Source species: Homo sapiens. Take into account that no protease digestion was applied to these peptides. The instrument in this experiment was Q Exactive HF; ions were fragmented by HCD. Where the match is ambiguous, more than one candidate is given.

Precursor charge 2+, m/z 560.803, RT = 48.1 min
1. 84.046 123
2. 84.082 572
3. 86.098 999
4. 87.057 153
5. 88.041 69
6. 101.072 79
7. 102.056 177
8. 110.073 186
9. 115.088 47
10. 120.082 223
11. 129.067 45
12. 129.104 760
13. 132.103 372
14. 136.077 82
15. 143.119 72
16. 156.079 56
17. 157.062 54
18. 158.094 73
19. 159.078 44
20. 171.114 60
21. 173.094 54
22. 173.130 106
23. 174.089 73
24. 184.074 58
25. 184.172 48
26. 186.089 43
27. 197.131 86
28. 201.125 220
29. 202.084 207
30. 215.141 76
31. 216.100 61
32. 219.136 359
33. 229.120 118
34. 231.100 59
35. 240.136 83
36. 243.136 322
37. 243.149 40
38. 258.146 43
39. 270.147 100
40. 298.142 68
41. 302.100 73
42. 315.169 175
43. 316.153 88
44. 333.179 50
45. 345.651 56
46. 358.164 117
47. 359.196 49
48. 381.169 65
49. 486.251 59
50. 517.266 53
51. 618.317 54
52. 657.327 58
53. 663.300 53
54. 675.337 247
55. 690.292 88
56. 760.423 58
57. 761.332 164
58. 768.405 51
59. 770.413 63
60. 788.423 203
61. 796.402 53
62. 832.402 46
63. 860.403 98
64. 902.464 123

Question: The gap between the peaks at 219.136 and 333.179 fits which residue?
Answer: The step is 114.043; asparagine (N) has residue mass 114.043 and matches it.

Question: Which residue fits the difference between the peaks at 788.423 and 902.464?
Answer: The gap equals 114.041 and corresponds to asparagine (N), which has a residue mass of 114.043.

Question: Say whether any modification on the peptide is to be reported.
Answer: No, there is none to report.

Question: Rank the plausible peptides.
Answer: KETSATGINSL - 0.99

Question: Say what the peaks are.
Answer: immonium E-H2O at 84.046, immonium K-NH3 at 84.082, immonium L/I at 86.098, immonium N at 87.057, immonium E at 102.056, y1 at 132.103, y2-H2O at 201.125, y2 at 219.136, b2-H2O at 240.136, b2 at 258.146, y3-H2O at 315.169, y3-NH3 at 316.153, y3 at 333.179, b3 at 359.196, b5 at 517.266, b6 at 618.317, b7-H2O at 657.327, b7 at 675.337, a8 at 760.423, b8-H2O at 770.413, b8 at 788.423, b9 at 902.464